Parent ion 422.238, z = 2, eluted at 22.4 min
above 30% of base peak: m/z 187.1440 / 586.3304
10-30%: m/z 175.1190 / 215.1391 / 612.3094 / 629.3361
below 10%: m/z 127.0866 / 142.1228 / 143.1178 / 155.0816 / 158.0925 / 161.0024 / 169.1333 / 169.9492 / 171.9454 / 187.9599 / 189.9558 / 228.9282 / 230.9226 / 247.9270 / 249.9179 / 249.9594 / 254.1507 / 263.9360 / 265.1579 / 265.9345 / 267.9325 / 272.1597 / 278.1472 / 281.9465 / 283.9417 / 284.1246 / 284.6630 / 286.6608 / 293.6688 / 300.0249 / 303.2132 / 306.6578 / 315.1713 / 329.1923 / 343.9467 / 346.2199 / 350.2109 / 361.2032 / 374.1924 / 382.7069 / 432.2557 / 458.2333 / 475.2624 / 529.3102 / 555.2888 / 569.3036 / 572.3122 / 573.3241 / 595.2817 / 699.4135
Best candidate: TLGPEK(carb)R
Assignment confidence: 0.90
Other contenders: -
PTMs: carbamylation on K6
Formula: C35H62N12O12
Calculated monoisotopic mass: 842.4610 Da
Matched intensity: 60%
Bond coverage: 5 of 6
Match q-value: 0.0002
Organism: Salpingoeca rosetta
Precursor neutral mass: 842.461 Da
Order not shown by the fragments: T1-L2
Fragment assignments: 187.1440 [a2+] | 629.3361 [y5+] | 612.3094 [y5-NH3+] | 215.1391 [b2+] | 175.1190 [y1+] | 286.6608 [y4++] | 346.2199 [y2+] | 572.3122 [y4+] | 127.0866 [int(GP-CO)] | 555.2888 [y4-NH3+] | 278.1472 [y4-NH3++] | 475.2624 [y3+] | 306.6578 [y5-NH3++] | 329.1923 [y2-NH3+] | 458.2333 [y3-NH3+] | 315.1713 [y5++] | 272.1597 [b3+] | 155.0816 [int(GP)] | 284.1246 [int(GPE)] | 158.0925 [y1-NH3+] | 254.1507 [b3-H2O+]

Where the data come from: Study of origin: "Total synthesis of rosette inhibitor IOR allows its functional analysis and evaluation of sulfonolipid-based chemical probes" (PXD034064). Proteins were subjected to digestion with trypsin.